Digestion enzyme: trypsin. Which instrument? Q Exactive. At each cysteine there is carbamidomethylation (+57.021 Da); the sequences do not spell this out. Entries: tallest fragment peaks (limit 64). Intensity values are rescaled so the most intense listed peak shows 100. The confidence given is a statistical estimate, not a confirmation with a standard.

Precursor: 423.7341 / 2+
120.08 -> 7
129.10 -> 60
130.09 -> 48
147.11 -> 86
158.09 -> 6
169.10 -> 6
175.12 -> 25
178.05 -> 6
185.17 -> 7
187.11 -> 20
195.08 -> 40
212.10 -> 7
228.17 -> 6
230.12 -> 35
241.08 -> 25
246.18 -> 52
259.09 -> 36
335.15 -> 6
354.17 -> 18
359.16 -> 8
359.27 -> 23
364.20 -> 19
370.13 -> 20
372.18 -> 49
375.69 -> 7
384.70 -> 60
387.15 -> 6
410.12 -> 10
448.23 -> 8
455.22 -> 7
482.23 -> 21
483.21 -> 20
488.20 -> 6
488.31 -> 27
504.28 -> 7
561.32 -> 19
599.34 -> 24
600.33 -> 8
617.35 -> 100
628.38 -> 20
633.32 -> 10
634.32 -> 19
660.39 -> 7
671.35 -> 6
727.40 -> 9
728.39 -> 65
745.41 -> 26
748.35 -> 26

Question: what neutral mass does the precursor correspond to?
845.454 Da; that is (m/z − 1.00728) times 2.

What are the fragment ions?
y1 +K 147.11
y2 +V 246.18
y3 +L 359.27
y4 +E 488.31
y5 +E 617.35
y6 +Q 745.41
b2 +TQ 230.12
b3 +E 359.16
b4 +E 488.20
y1-18 129.10
y1-17 130.09
y2-18 228.17
y5-18 599.34
y6-18 727.40
y6-17 728.39
y6-18(2+) 364.20
b2-18 212.10
int. EE-18 241.08
int. EE 259.09
int. EEL-18 354.17
int. EEL 372.18
int. QEE 387.15

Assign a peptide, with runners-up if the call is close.
  TQEELVK	85%
  TQEEIVK	10%

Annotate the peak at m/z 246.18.
The signal at m/z 246.18 corresponds to y2, namely the last 2 residues (VK), charge 1+.

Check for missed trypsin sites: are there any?
None.